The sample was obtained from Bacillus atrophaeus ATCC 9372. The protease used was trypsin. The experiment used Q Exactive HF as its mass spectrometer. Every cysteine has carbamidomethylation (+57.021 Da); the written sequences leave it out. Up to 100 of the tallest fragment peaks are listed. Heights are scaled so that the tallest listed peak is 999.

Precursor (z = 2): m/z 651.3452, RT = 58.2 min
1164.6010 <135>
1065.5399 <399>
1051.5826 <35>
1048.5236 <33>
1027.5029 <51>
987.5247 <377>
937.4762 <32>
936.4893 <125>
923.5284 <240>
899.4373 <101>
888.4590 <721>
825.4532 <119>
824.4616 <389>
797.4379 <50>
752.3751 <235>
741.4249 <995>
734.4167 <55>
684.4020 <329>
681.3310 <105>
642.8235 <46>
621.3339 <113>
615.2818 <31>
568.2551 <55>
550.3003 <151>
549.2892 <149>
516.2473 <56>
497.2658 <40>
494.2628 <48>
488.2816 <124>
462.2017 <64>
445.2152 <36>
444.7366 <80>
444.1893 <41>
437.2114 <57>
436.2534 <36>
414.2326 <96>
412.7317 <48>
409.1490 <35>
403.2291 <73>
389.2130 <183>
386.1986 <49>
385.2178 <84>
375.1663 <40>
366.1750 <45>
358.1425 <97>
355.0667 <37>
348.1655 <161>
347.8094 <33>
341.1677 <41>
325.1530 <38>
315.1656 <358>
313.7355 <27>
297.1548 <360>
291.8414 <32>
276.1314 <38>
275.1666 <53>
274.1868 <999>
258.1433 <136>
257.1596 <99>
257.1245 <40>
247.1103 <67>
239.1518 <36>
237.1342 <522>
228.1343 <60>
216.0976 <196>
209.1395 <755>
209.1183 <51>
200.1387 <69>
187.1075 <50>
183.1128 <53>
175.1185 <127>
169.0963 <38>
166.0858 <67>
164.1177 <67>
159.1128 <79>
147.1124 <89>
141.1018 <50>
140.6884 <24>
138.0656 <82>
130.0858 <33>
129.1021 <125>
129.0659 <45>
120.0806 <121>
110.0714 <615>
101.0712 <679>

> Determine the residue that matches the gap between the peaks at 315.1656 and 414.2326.
Gap: 99.0670 | Match: valine (V) | Residue mass: 99.0684

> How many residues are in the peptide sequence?
12 residues long.

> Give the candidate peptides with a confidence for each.
VSQVM(ox)GPVVDVR
Probability correct: 99%

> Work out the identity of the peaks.
mz,ion
175.12,y1
274.19,y2
389.21,y3
488.28,y4
684.40,y6
741.42,y7
888.46,y8
444.74,y8++
987.52,y9
494.26,y9++
187.11,b2
315.17,b3
414.23,b4
257.16,y2-NH3
824.46,y8-CH4SO
412.73,y8-CH4SO++
923.53,y9-CH4SO
1051.58,y10-CH4SO
549.29,y10-H2O++
169.10,b2-H2O
297.15,b3-H2O
159.11,a2
200.14,QV-CO internal
216.10,SQ internal
228.13,QV internal
247.11,VM(ox) internal
375.17,QVM(ox) internal
462.20,SQVM(ox) internal
101.07,immonium Q

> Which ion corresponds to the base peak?
m/z 274.1868, ion y2, the last 2 residues (VR), charge 1+.